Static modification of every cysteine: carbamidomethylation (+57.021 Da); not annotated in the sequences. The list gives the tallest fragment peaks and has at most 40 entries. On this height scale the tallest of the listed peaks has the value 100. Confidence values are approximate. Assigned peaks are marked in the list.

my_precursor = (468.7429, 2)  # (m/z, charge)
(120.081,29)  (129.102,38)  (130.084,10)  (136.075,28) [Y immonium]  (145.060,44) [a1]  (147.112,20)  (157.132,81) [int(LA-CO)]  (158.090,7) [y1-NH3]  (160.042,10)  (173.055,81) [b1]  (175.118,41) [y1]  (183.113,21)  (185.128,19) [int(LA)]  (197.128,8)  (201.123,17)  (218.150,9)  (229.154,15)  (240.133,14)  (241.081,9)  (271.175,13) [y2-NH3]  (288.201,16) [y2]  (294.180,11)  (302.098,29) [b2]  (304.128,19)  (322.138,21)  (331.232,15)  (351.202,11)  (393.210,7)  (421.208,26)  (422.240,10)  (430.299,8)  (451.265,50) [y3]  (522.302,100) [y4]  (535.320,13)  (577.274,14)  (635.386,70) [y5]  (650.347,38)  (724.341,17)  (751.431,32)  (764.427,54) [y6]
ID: (carb)-EELAYLR
Confidence in the match: 0.90
Other candidates: -
Mods: carbamylation on the N-terminus; Precursor error: +0.0 ppm; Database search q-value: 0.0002

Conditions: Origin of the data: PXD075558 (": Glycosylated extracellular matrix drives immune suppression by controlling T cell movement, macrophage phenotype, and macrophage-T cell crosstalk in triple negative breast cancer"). This one is from Homo sapiens. Enzymatic digestion was performed using trypsin. The instrument was Q Exactive.